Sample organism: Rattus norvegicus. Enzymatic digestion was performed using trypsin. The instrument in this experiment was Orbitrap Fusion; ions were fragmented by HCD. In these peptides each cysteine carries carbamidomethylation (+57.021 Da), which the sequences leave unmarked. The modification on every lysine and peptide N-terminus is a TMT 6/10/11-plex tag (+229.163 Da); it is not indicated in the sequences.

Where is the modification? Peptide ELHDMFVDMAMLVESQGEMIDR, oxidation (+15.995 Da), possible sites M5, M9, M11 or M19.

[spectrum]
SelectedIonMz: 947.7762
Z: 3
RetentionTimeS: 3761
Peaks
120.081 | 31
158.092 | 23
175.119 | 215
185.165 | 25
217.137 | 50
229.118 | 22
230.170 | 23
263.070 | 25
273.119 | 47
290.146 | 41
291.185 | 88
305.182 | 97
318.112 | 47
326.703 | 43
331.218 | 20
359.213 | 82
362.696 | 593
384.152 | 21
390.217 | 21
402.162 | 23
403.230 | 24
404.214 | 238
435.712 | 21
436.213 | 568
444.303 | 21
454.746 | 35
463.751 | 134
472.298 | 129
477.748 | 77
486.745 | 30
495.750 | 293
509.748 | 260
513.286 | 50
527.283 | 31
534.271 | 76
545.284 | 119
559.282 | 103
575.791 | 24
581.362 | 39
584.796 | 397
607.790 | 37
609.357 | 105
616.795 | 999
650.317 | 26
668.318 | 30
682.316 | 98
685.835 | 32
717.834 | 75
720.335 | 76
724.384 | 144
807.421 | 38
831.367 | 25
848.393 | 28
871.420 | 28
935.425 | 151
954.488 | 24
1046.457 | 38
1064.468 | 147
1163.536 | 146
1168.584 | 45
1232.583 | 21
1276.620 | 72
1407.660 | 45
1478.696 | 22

Checked against b5²⁺ at 436.213, b6²⁺ at 509.748 and b8²⁺ at 616.795: M5 fits, no fit for M9. Checked against b5²⁺ at 436.213, b6²⁺ at 509.748 and b8²⁺ at 616.795: M5 fits, no fit for M11. b5²⁺ at 436.213, b6²⁺ at 509.748 and b8²⁺ at 616.795 will fit M5 but will not fit M19. It sits on M5: ELHDM[Oxidation]FVDMAMLVESQGEMIDR.

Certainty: confident
Explained peaks:
175.119: y1
290.146: y2
403.230: y3
534.271: y4
720.335: y6
848.393: y7
935.425: y8
1064.468: y9
1163.536: y10
1276.620: y11
1407.660: y12
1478.696: y13
359.213: b1
472.298: b2
609.357: b3
305.182: b3²⁺
724.384: b4
362.696: b4²⁺
871.420: b5
436.213: b5²⁺
509.748: b6²⁺
559.282: b7²⁺
1232.583: b8
616.795: b8²⁺
682.316: b9²⁺
717.834: b10²⁺
158.092: y1-NH3
273.119: y2-NH3
831.367: y7-NH3
1046.457: y9-H2O
807.421: b5-CH4SO
954.488: b6-CH4SO
1168.584: b8-CH4SO
607.790: b8-H2O²⁺
331.218: a1
444.303: a2
581.362: a3
229.118: int(VE)
263.070: int(DM[Oxidation])
318.112: int(DMA)
402.162: int(ESQG)
120.081: immonium F
230.170: tag ion